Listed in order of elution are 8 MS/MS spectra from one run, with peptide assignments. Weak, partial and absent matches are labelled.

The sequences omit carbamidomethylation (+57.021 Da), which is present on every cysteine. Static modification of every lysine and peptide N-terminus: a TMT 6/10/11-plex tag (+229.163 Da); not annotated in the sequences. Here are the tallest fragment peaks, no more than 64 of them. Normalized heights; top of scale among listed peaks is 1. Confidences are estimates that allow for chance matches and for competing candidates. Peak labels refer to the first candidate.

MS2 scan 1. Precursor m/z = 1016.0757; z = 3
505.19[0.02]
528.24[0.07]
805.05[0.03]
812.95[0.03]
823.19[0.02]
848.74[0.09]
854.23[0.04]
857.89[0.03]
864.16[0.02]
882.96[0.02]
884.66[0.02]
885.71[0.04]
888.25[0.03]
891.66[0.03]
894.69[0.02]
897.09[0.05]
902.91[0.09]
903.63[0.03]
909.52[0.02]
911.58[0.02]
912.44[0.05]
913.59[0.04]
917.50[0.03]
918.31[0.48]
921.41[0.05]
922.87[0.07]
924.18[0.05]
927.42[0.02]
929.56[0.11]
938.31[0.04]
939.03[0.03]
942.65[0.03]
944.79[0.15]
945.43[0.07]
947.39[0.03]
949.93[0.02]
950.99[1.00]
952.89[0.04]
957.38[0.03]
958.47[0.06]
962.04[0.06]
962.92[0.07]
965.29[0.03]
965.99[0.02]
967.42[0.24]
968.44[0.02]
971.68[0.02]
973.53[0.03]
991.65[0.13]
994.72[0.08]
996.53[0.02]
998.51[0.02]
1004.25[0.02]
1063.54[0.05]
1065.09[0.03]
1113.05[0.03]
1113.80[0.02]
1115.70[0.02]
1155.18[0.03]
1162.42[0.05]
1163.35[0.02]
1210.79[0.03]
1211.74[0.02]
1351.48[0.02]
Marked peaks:
b13²⁺: 812.95
b14²⁺: 848.74
b15-H3PO4²⁺: 882.96
y5: 888.25
y12²⁺: 902.91
b7: 921.41
y13-H3PO4²⁺: 927.42
b16-H3PO4²⁺: 947.39
y6-H3PO4: 957.38
y13-H2O²⁺: 967.42
b16²⁺: 996.53
y15²⁺: 1063.54
y16²⁺: 1113.05
y8: 1351.48
First choice: SAAS[Phospho]PVVSSM[Oxidation]PERAS[Phospho]ES[Phospho]S[Phospho]SEEK
Confidence in the match: very weak
Close rivals: SAAS[Phospho]PVVSSM[Oxidation]PERAS[Phospho]ESS[Phospho]S[Phospho]EEK (very weak); SAAS[Phospho]PVVSSM[Oxidation]PERAS[Phospho]ES[Phospho]SS[Phospho]EEK (very weak); S[Phospho]AASPVVSSM[Oxidation]PERAS[Phospho]ES[Phospho]S[Phospho]SEEK (very weak)
Positional isomers that this scan does not fully resolve.

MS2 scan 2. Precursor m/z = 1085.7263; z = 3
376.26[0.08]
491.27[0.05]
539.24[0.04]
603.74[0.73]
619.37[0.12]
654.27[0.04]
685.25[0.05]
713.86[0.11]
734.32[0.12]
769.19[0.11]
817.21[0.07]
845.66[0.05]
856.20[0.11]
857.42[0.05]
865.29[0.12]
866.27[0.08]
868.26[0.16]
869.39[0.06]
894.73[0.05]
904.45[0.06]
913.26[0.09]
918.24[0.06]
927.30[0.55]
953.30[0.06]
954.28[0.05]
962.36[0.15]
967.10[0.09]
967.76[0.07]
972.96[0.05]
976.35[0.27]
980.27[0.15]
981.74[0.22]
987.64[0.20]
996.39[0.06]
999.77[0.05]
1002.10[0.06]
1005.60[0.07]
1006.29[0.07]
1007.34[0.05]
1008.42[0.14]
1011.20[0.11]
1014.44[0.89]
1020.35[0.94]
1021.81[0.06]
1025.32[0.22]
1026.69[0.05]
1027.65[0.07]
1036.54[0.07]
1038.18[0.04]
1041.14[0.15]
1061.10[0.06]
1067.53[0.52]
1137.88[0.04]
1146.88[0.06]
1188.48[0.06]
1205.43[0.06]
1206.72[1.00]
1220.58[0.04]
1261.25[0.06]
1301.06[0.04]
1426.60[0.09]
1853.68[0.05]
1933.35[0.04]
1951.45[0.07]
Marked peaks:
y1: 376.26
y2: 491.27
b3: 539.24
y3: 619.37
b4: 654.27
y9²⁺: 685.25
y10²⁺: 713.86
y4: 734.32
b5: 769.19
y5: 865.29
b6: 868.26
b6 iso1: 869.39
b14-H3PO4²⁺: 894.73
y6-H2O: 962.36
y14-H2O²⁺: 967.76
b15-H3PO4²⁺: 976.35
y6: 980.27
b15²⁺: 1025.32
y15²⁺: 1027.65
b18-H3PO4²⁺: 1146.88
y8-H2O: 1188.48
b9-H3PO4: 1205.43
y8: 1206.72
b19²⁺: 1261.25
y10: 1426.60
b15-H3PO4: 1951.45
First choice: GHDDDVS[Phospho]S[Phospho]TS[Phospho]EDDGYPEDMDQDK
Confidence in the match: weak
Close rivals: GHDDDVSS[Phospho]T[Phospho]S[Phospho]EDDGYPEDMDQDK (very weak); GHDDDVS[Phospho]ST[Phospho]S[Phospho]EDDGYPEDMDQDK (very weak); GHDDDVS[Phospho]S[Phospho]T[Phospho]SEDDGYPEDMDQDK (very weak)
Positional isomers that this scan does not fully resolve.

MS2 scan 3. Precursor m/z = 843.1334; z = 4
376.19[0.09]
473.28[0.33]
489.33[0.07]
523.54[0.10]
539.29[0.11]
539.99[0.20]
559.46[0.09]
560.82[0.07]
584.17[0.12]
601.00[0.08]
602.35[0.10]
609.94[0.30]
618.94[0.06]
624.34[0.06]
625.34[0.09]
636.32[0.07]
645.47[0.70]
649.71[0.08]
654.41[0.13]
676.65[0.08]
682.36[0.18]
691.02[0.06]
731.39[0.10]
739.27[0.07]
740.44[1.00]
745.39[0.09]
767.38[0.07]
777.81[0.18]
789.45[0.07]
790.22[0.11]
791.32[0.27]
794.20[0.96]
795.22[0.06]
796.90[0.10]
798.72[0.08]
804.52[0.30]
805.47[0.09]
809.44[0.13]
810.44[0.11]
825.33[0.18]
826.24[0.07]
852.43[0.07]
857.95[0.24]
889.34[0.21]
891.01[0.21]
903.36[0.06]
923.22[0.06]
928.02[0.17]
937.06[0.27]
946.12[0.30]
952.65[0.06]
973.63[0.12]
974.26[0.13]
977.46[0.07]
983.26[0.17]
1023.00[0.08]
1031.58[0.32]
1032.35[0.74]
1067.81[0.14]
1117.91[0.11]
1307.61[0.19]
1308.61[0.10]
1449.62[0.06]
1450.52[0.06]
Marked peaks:
y1: 376.19
y2: 473.28
b7²⁺: 489.33
b10²⁺: 618.94
y3-H2O: 636.32
y3: 654.41
y10²⁺: 740.44
b5-H2O: 791.32
b14²⁺ or y11²⁺: 796.90
b5: 809.44
y12²⁺: 825.33
y13²⁺ or b16²⁺: 889.34
b17-H2O²⁺: 937.06
b17²⁺: 946.12
b7: 977.46
y16-H3PO4²⁺ or y15²⁺: 983.26
y16-H2O²⁺: 1023.00
y16²⁺: 1032.35
y17²⁺: 1067.81
y18²⁺: 1117.91
b11: 1307.61
b11 iso1: 1308.61
First choice: TLS[Phospho]PTPASATAPTSQGIPT[Phospho]SDEEST[Phospho]PK
Confidence in the match: weak
Close rivals: T[Phospho]LSPTPASATAPTSQGIPTSDEES[Phospho]T[Phospho]PK (very weak); T[Phospho]LSPTPASATAPTSQGIPTS[Phospho]DEEST[Phospho]PK (very weak); TLSPT[Phospho]PASATAPTSQGIPT[Phospho]SDEEST[Phospho]PK (very weak)
Positional isomers that this scan does not fully resolve.

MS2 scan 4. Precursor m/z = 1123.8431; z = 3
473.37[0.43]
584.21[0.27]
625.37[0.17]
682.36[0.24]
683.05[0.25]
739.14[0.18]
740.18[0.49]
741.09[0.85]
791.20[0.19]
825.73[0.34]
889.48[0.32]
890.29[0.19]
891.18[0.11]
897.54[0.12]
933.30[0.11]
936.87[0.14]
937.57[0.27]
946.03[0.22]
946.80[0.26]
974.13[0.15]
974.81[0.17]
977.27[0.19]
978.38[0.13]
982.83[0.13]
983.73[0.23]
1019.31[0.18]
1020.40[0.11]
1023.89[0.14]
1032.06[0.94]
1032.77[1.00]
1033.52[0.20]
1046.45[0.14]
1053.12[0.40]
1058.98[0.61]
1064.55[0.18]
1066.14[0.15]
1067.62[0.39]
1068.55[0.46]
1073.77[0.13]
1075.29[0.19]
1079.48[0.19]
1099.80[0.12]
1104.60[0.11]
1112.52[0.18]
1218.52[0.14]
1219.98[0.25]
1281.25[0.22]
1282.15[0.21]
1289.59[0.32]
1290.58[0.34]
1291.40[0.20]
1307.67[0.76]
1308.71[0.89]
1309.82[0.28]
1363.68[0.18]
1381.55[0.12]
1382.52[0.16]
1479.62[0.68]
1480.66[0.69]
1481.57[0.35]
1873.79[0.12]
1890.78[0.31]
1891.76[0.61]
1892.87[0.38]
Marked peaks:
y2: 473.37
y13²⁺ or b16²⁺: 889.48
y14²⁺: 933.30
y15²⁺: 983.73
y16²⁺: 1032.06
b8-H2O: 1046.45
b8: 1064.55
y17²⁺: 1067.62
b20-H3PO4²⁺: 1079.48
y19-H3PO4²⁺: 1104.60
b10-H2O: 1218.52
y22²⁺: 1281.25
b11-H2O: 1289.59
b11: 1307.67
y10-H3PO4: 1381.55
y9: 1382.52
y10: 1479.62
y10 iso1: 1480.66
First choice: TLS[Phospho]PTPASATAPTSQGIPTS[Phospho]DEEST[Phospho]PK
Confidence in the match: very weak
Close rivals: TLSPT[Phospho]PASATAPTSQGIPTSDEES[Phospho]T[Phospho]PK (very weak); TLSPT[Phospho]PASATAPTSQGIPTS[Phospho]DEEST[Phospho]PK (very weak); TLSPT[Phospho]PASATAPTSQGIPTS[Phospho]DEES[Phospho]TPK (very weak)
Positional isomers that this scan does not fully resolve.

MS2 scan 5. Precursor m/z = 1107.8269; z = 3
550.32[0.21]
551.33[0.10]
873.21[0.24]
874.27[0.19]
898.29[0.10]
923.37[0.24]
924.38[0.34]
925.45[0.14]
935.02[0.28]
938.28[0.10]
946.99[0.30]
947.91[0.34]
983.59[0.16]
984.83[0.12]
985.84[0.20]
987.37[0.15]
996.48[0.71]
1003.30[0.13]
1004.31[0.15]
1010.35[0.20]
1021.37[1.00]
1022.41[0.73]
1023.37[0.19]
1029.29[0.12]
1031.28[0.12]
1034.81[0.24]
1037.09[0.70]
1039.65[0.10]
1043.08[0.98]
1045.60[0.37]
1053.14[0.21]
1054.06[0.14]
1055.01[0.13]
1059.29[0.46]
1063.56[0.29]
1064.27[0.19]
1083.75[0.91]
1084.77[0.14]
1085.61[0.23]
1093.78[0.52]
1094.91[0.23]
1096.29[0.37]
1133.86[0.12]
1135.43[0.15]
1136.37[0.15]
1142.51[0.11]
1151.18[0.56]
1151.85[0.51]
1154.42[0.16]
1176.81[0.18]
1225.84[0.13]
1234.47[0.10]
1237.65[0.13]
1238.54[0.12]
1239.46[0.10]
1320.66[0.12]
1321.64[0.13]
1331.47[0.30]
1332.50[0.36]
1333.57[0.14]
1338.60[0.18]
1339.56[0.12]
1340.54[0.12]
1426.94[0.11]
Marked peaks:
b4-H3PO4: 550.32
b6: 873.21
y9-H3PO4: 923.37
y8: 924.38
y8 iso1: 925.45
b16-H3PO4²⁺: 946.99
y9-H2O: 1003.30
y9-NH3: 1004.31
y9: 1021.37
y9 iso1: 1022.41
b18²⁺: 1093.78
y10: 1135.43
b19²⁺: 1151.18
b9: 1154.42
y21²⁺: 1176.81
y11: 1234.47
y12: 1331.47
b11-H3PO4: 1338.60
b11-H3PO4 iso1: 1339.56
First choice: HGGS[Phospho]PQPLATT[Phospho]PLSQEPVNPPSEAS[Phospho]PTR
Confidence in the match: very weak
Close rivals: HGGS[Phospho]PQPLATTPLS[Phospho]QEPVNPPSEAS[Phospho]PTR (very weak); HGGS[Phospho]PQPLAT[Phospho]TPLSQEPVNPPSEAS[Phospho]PTR (very weak)
Positional isomers that this scan does not fully resolve.

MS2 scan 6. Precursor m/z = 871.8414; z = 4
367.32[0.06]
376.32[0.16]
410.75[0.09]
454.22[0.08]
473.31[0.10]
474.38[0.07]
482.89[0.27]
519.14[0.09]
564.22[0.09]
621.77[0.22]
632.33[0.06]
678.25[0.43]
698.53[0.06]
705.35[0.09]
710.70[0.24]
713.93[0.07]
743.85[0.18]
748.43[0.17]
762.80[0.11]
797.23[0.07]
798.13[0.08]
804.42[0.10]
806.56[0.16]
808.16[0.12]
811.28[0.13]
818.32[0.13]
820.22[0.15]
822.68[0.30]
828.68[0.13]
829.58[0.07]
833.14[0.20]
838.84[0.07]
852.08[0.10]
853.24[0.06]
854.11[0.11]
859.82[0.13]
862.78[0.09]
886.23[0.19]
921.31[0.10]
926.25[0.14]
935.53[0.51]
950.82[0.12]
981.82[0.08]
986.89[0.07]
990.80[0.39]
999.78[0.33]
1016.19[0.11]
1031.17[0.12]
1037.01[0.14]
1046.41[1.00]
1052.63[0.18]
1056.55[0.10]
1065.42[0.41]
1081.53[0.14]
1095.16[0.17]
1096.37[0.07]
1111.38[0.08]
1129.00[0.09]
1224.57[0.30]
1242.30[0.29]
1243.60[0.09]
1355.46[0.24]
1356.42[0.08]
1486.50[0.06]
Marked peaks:
y2²⁺: 367.32
y1: 376.32
y3²⁺: 410.75
y4²⁺: 454.22
y5²⁺: 482.89
y6²⁺: 564.22
y7²⁺ or b8²⁺: 621.77
b9²⁺ or y14-H3PO4³⁺: 678.25
y8²⁺: 705.35
y14³⁺: 710.70
y9-H3PO4²⁺: 713.93
b10²⁺: 743.85
y15³⁺: 748.43
y9²⁺: 762.80
y16³⁺: 797.23
b11²⁺: 808.16
y10²⁺ or y3: 820.22
b5-H2O: 833.14
y12²⁺: 935.53
y13-H3PO4²⁺: 950.82
y13-H2O²⁺: 990.80
y13²⁺: 999.78
y14-H2O²⁺: 1056.55
y14²⁺: 1065.42
b7: 1095.16
y7-H2O: 1224.57
b8: 1242.30
b9: 1355.46
b9 iso1: 1356.42
b10: 1486.50
First choice: DS[Phospho]GS[Phospho]DEDFLMEDDDDS[Phospho]DYGSSKK
Confidence in the match: moderate
Close rivals: DS[Phospho]GS[Phospho]DEDFLMEDDDDSDYGS[Phospho]SKK (very weak)
Positional isomers that this scan does not fully resolve.

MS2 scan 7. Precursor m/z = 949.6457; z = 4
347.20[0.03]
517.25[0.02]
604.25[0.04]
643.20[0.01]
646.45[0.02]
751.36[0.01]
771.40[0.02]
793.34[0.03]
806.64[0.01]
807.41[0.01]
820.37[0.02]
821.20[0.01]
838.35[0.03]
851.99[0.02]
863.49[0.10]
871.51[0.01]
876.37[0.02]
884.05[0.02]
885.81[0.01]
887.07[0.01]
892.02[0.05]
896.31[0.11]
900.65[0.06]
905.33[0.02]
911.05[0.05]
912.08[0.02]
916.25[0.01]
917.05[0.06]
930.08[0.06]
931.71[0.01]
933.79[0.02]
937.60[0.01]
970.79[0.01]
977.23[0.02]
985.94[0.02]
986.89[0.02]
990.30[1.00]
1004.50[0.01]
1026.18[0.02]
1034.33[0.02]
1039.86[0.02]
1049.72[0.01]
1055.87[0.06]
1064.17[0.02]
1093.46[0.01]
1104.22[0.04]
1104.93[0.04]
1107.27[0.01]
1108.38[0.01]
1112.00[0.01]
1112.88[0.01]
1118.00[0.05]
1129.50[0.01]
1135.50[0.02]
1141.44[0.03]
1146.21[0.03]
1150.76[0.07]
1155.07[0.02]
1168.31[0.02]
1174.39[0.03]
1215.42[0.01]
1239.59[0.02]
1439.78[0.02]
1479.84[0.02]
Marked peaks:
y3: 347.20
y6: 604.25
y18-H2O²⁺: 986.89
b17²⁺: 1039.86
b18-H3PO4²⁺: 1055.87
First choice: SLTDPS[Phospho]QESHTEAISDAETSS[Phospho]SDIS[Phospho]FSGIATR
Confidence in the match: very weak
Close rivals: SLTDPS[Phospho]QESHTEAISDAETS[Phospho]SSDIS[Phospho]FSGIATR (very weak); SLTDPS[Phospho]QESHTEAISDAETSSS[Phospho]DIS[Phospho]FSGIATR (very weak); SLTDPS[Phospho]QES[Phospho]HTEAISDAETSSSDIS[Phospho]FSGIATR (very weak)
Positional isomers that this scan does not fully resolve.

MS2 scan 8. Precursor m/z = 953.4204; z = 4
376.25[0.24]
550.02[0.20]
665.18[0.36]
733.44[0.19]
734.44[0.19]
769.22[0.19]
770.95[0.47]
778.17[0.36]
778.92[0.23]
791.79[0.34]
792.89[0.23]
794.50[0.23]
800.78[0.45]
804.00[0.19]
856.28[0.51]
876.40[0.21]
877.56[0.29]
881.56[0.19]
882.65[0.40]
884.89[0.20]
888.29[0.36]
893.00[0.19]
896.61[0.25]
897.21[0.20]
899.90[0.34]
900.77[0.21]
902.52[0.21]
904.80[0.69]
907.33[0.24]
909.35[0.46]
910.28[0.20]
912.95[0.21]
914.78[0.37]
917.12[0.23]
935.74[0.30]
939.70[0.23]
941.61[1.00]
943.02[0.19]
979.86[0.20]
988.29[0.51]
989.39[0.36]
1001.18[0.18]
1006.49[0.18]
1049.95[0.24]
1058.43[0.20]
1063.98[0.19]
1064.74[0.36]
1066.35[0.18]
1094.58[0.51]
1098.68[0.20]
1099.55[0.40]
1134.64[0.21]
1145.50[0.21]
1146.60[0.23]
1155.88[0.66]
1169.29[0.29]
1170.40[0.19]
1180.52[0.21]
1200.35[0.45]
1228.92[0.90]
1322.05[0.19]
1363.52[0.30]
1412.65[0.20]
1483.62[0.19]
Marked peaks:
y4: 550.02
y5: 665.18
y6: 778.17
b11²⁺: 791.79
b5: 794.50
b12²⁺: 856.28
b13²⁺: 899.90
y8: 988.29
y8 iso1: 989.39
b7: 1058.43
b16²⁺: 1064.74
y9: 1169.29
y9 iso1: 1170.40
b19²⁺: 1200.35
b20²⁺: 1228.92
b22²⁺: 1322.05
y13: 1483.62
First choice: LTPRPS[Phospho]PS[Phospho]PM[Oxidation]IESTPMSIAGDAT[Phospho]PLLDEMDR
Confidence in the match: weak
Close rivals: LT[Phospho]PRPSPS[Phospho]PM[Oxidation]IESTPMSIAGDAT[Phospho]PLLDEMDR (very weak); LT[Phospho]PRPS[Phospho]PSPM[Oxidation]IESTPMSIAGDAT[Phospho]PLLDEMDR (very weak)
Positional isomers that this scan does not fully resolve.

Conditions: Taxon: Homo sapiens. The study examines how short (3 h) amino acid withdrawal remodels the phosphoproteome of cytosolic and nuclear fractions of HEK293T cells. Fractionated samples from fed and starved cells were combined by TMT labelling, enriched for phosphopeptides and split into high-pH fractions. Sample conditions: strain: HEK293T; material: cells; extract: phosphopeptide enrichment (Fe-NTA); fraction: 3. The digest was prepared with trypsin. Which instrument and fragmentation? Orbitrap Fusion Lumos and CID. MS2 resolution: low (0.5 m/z tolerance).